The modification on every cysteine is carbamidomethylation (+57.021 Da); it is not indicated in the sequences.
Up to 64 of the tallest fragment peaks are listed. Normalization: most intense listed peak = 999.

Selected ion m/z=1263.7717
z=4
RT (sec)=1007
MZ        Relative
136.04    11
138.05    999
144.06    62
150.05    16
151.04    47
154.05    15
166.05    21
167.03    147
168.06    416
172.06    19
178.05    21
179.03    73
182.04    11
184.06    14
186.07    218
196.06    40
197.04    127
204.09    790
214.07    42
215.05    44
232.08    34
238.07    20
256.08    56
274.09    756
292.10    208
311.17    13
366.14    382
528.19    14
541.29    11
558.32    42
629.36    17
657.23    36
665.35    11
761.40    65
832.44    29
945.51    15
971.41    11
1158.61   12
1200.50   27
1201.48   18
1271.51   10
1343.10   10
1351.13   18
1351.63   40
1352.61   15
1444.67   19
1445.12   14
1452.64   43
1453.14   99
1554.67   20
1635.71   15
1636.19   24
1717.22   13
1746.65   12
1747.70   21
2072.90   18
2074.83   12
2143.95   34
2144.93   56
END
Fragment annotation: no ion series assigned
Candidate: none found

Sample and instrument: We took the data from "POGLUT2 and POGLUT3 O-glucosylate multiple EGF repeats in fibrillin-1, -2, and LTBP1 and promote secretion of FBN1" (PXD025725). The material is from Homo sapiens. Sample details: strain: HEK293T; material: recombinant protein purified from conditioned medium; genotype: wild type; protein: LTBP1. Digestion: trypsin. Fragmentation: HCD; instrument: Q Exactive.